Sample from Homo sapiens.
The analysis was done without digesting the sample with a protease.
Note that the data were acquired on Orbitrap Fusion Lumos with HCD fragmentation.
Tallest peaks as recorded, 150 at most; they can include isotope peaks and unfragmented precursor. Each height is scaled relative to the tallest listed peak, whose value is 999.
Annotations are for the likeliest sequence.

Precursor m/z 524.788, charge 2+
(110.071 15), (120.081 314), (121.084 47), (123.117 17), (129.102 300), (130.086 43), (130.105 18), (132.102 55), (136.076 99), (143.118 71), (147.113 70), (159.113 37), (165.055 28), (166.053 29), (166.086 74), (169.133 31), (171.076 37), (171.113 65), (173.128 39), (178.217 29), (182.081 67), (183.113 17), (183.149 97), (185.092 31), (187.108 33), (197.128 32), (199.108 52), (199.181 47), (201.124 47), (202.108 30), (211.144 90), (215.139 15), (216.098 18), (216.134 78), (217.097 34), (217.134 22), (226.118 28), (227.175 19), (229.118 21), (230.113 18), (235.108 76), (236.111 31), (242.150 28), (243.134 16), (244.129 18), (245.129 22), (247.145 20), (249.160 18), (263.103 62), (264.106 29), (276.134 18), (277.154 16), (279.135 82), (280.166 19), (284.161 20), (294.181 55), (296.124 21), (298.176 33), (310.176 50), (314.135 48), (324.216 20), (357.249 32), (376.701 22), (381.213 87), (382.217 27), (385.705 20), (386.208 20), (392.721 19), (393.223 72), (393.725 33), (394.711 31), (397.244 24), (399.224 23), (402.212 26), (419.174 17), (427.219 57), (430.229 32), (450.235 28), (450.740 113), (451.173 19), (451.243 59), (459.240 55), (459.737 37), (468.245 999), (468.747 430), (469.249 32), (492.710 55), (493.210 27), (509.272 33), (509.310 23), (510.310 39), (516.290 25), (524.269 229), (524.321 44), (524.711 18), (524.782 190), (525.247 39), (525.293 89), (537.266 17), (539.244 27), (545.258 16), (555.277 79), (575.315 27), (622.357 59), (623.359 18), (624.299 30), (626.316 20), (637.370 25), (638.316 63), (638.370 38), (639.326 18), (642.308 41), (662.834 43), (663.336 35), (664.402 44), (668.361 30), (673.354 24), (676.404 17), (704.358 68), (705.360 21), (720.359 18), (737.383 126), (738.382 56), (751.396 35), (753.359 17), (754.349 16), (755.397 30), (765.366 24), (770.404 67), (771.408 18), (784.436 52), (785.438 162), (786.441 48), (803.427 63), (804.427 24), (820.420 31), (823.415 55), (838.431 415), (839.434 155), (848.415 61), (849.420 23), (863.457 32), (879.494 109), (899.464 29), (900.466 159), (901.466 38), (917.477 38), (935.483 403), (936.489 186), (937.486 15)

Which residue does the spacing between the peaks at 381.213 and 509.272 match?
The gap amounts to 128.059; the matching residue is glutamine (Q) at residue mass 128.059.

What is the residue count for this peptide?
A total of 9 residues.

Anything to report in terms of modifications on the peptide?
No, none to report.

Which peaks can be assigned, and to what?
y1 +F at 166.09, y2 +K at 294.18, y3 +S at 381.21, y4 +Q at 509.27, y5 +L at 622.36, y6 +D at 737.38, y7 +T at 838.43, y8 +P at 935.48, y8^2 at 468.25, b2 +IP at 211.14, b4 +TD at 427.22, b6 +LQ at 668.36, b7 +S at 755.40, y2-NH3 at 277.15, y6-NH3 at 720.36, y7-H2O at 820.42, y8-H2O at 917.48, y8-H2O^2 at 459.24, a2 at 183.15, a4 at 399.22, PT-CO internal at 171.11, PT internal at 199.11, DL-CO internal at 201.12, QS internal at 216.10, SK internal at 216.13, DL internal at 229.12, LQ internal at 242.15, PTD-H2O internal at 296.12, PTD internal at 314.14, PTDLQ internal at 555.28, PTDLQS internal at 642.31, immonium F at 120.08, immonium F M+1 at 121.08, y3 M+1 at 382.22, y8-H2O^2 M+1 at 459.74, y8^2 M+1 at 468.75, y8^2 M+2 at 469.25, y5 M+1 at 623.36, y6 M+1 at 738.38, y7 M+1 at 839.43, y8 M+1 at 936.49, y8 M+2 at 937.49

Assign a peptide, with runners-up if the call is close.
IPTDLQSKF (confident, 99%)